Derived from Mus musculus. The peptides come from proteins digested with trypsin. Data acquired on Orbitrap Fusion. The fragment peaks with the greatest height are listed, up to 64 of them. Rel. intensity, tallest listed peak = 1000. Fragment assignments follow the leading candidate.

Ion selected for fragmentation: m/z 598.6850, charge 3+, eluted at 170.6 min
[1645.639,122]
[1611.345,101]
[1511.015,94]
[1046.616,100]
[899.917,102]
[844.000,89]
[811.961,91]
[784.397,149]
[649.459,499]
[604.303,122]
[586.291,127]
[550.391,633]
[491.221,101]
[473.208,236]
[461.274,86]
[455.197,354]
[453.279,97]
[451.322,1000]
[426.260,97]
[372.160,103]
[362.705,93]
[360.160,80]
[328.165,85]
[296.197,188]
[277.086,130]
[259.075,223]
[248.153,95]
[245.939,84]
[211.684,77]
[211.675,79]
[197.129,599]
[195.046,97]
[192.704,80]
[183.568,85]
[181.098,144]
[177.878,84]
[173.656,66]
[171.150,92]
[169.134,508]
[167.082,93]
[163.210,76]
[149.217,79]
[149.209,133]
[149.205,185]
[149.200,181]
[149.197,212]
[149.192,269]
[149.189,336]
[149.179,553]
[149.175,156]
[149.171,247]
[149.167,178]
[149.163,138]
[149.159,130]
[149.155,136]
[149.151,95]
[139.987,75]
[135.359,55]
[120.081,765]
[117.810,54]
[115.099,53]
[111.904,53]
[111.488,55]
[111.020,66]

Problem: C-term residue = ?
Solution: Lysine, written K.

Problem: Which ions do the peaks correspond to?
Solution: 120.081 = imm F, 259.075 = b2-H2O, 277.086 = b2, 296.197 = int PVV, 372.160 = b3-H2O, 451.322 = y1, 473.208 = b4-H2O, 491.221 = b4, 550.391 = y2, 586.291 = b5-H2O, 604.303 = b5, 649.459 = y3, 784.397 = b7-H2O

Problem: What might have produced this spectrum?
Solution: EM[Oxidation]LTLPTFPVVVK[TMTpro] [0.99]